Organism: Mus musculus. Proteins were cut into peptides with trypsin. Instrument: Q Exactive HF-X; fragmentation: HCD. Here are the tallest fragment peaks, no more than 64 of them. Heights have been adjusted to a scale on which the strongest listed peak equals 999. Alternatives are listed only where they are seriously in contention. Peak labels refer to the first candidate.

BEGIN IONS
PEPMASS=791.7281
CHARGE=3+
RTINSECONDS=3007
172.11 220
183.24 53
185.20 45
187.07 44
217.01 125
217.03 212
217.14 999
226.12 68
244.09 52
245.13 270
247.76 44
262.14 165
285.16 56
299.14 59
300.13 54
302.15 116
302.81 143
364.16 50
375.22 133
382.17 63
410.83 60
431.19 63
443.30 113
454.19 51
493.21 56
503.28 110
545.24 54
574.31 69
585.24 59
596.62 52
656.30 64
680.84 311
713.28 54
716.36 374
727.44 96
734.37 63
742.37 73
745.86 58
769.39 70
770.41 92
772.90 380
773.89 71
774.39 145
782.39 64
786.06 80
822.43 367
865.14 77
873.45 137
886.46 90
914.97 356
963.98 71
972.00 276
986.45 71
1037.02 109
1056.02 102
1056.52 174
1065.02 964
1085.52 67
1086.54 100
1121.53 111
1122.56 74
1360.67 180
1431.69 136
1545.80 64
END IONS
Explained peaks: 187.07 GE internal, 217.14 a2, 244.09 EN internal, 245.13 b2, 262.14 y2, 285.16 GQV internal, 302.15 b3, 375.22 y3, 431.19 b4, 503.28 y5, 545.24 b5, 574.31 y6, 585.24 b6-NH3, 680.84 y13++, 713.28 b7-NH3, 716.36 y14++, 772.90 y15++, 822.43 y16++, 886.46 y17++, 914.97 y18++, 972.00 y19++, 1056.02 y21-H2O++, 1056.52 b21++, 1065.02 y21++, 1360.67 y13, 1431.69 y14
Putative peptide: MLGENGQVIAPSRESTEAGALDK
Confidence in the match: 99%
PTMs: none
Chemical formula: C98H165N29O37S
Precursor mass error: -0.7 ppm
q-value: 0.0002
Precursor neutral mass: 2372.162 Da